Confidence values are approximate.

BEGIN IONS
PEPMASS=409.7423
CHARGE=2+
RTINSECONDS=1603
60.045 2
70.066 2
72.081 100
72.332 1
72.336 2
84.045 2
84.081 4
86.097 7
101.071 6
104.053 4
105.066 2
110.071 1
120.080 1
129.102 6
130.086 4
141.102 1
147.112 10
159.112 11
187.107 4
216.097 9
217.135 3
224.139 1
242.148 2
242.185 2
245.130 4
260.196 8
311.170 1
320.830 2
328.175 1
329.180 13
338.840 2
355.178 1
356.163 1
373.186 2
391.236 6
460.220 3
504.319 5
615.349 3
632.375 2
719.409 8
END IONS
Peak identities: y1 +K (147.11); y2 +L (260.20); y3 +M (391.24); y4 +L (504.32); y5 +Q (632.38); y6 +S (719.41); b2 +VS (187.11); y1-H2O (129.10); y1-NH3 (130.09); y2-H2O (242.19); y5-NH3 (615.35); a2 (159.11); int. SQ (216.10); int. LM-CO (217.14); int. QL (242.15); int. LM (245.13); int. SQL-H2O (311.17); int. SQL (329.18); int. QLM (373.19); int. SQLM (460.22); imm S (60.05); imm V (72.08); imm Q-NH3 (84.05); imm K-NH3 (84.08); imm L/I (86.10); imm Q (101.07); imm M (104.05)
Ranking:
#1 VSQLMLK (0.99)
Chemical formula: C36H67N9O10S
Precursor mass error: -3.8 ppm
Backbone bonds with an ion: 6 of 6
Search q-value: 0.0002
Protein match: Protein translocase subunit SecA (secA, A0A0K2G7Q5)
Protein positions: 612-618

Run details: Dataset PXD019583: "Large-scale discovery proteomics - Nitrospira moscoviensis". The sample derives from Nitrospira moscoviensis. The protease used was trypsin. These spectra were measured on Q Exactive.